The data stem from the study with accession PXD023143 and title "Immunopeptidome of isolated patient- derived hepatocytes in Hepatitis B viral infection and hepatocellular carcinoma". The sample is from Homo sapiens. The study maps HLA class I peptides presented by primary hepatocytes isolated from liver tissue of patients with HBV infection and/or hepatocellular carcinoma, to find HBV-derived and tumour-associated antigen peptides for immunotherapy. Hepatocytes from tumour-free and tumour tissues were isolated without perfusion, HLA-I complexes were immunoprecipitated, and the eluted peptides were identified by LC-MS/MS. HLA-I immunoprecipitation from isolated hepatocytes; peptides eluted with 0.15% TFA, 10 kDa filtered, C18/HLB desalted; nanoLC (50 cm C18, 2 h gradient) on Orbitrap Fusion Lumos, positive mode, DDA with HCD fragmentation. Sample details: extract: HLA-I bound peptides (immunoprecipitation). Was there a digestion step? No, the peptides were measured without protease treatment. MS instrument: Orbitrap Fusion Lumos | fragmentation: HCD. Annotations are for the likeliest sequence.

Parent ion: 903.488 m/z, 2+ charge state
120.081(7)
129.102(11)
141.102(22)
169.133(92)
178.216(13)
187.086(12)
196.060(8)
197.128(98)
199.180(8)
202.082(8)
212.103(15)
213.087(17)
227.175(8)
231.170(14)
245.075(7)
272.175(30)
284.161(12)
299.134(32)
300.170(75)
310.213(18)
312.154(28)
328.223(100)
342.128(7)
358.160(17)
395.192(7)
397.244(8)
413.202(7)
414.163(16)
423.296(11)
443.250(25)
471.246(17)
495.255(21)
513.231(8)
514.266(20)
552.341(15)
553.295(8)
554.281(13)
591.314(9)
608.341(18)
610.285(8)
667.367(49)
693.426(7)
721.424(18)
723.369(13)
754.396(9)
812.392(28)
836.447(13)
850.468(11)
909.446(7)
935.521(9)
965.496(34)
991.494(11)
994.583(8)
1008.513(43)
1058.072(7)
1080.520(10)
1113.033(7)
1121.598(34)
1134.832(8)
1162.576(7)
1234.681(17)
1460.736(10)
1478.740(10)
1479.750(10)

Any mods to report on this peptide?
No.

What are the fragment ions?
[(231.17, "y2 +VL"), (328.22, "y3 +P"), (443.25, "y4 +D"), (994.58, "y9"), (300.17, "b2 +LW"), (514.27, "b4 +VD"), (812.39, "b7 +PNS"), (909.45, "b8 +P"), (1008.51, "b9 +V"), (1121.60, "b10 +L"), (1234.68, "b11 +L"), (1478.74, "b13 +ED"), (310.21, "y3-H2O"), (554.28, "y5-H2O"), (667.37, "y6-H2O"), (991.49, "b9-NH3"), (1460.74, "b13-H2O"), (272.18, "a2"), (284.16, "internal SPV"), (299.13, "internal PNS"), (312.15, "internal VDP"), (342.13, "internal EDP"), (358.16, "internal LED"), (397.24, "internal SPVL"), (414.16, "internal DPNS"), (423.30, "internal PVLL"), (471.25, "internal LLED"), (495.26, "internal PNSPV"), (552.34, "internal PVLLE"), (608.34, "internal PNSPVL"), (1479.75, "b13 iso1")]

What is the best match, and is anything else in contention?
1) LWVDPNSPVLLEDPVL: 99%

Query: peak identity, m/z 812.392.
m/z 812.392 represents b7, namely the first 7 residues (LWVDPNS), charge 1+.

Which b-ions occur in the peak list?
b2, b4, b7, b8, b9, b10, b11 and b13.

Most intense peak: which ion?
At m/z 328.223 the ion is y3, which denotes the last 3 residues (PVL), charge 1+.

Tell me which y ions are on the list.
y2, y3, y4 and y9.